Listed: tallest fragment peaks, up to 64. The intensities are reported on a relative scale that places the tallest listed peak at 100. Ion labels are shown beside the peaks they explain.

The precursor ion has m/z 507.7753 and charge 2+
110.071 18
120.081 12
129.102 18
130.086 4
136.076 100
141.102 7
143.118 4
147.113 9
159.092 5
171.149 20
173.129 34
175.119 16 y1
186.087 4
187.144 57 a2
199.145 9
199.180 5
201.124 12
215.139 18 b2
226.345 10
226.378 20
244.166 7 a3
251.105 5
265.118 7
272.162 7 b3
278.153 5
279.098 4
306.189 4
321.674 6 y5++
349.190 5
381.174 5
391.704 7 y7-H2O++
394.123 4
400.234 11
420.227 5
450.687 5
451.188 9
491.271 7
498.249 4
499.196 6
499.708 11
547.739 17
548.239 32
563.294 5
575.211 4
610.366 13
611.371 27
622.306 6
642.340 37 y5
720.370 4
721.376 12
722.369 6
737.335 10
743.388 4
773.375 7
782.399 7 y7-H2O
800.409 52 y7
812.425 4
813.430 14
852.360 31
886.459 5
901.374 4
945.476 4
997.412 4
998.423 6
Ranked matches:
  TLGTPLC(cam)PR (very strong)
Modifications: carbamidomethylation on C7
Chemical formula: C43H75N13O13S
Calculated monoisotopic mass: 1013.5328 Da
Precursor mass error: +3.2 ppm
Bond coverage: 4 of 8
Observed mass: 1013.536 Da
Residues the ladder does not order: T1-L2, P5-P8
Likely interfering peptide: YDDMAAAMK (2+), giving y1 147.11, y2 278.15, b2 279.10, y3 349.19, b3 394.12, y4 420.23, y6 622.31, y7 737.34, y8 852.36

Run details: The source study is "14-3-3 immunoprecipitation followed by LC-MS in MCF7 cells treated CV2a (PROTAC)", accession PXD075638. This sample is of Homo sapiens origin. Conditions of this sample: strain: MCF7; material: cells; extract: pan-14-3-3 immunoprecipitation. The sample was digested using trypsin. Acquisition: HCD on Orbitrap Exploris 480.